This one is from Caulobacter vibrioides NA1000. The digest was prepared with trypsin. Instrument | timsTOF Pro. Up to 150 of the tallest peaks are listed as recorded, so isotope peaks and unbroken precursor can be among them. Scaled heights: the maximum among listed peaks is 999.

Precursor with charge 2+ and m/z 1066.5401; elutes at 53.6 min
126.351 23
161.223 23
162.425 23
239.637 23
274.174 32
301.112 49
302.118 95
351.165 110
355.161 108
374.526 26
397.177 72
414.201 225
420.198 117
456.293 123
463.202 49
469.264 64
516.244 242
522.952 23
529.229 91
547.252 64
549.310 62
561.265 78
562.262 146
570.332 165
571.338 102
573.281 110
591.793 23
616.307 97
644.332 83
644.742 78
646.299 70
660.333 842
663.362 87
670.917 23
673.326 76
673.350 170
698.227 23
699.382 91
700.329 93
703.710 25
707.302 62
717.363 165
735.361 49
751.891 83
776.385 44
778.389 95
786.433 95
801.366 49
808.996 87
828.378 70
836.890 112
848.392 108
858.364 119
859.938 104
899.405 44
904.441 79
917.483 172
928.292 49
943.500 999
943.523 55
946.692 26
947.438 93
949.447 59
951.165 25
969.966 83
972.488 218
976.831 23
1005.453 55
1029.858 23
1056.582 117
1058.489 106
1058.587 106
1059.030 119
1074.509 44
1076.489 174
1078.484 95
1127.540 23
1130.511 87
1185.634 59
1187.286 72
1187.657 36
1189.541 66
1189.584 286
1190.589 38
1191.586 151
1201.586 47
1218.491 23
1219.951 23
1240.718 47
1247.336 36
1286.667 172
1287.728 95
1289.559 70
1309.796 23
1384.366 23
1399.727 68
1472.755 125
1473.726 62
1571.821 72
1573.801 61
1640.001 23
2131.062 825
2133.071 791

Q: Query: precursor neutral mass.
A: In daltons, 2131.066, from (m/z − 1.00728) × 2.

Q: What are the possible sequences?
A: DGQIFVGETEIPFENLAPR
Assignment confidence: secure
Lower-ranked matches: none found

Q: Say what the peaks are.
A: 301.112 (b3); 397.177 (b4-NH3); 414.201 (b4); 456.293 (y4); 561.265 (b5); 570.332 (y5); 571.338 (y5 iso1); 660.333 (b6); 699.382 (y6); 700.329 (b7-NH3); 717.363 (b7); 828.378 (b8-H2O); 859.938 (y15²⁺); 943.500 (y8); 947.438 (b9); 1056.582 (y9); 1058.489 (b10-H2O); 1076.489 (b10); 1185.634 (y10); 1189.584 (b11); 1190.589 (b11 iso1); 1286.667 (y11); 1472.755 (y13); 1571.821 (y14)

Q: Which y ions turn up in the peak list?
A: y4, y5, y6, y8, y9, y10, y11, y13, y14 and y15.

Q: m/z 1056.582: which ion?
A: Peak m/z 1056.582 -> y9: the last 9 residues (IPFENLAPR), charge 1+.

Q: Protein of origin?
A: TolR protein (tolR, A0A0H3CEM6), residues 83 to 101.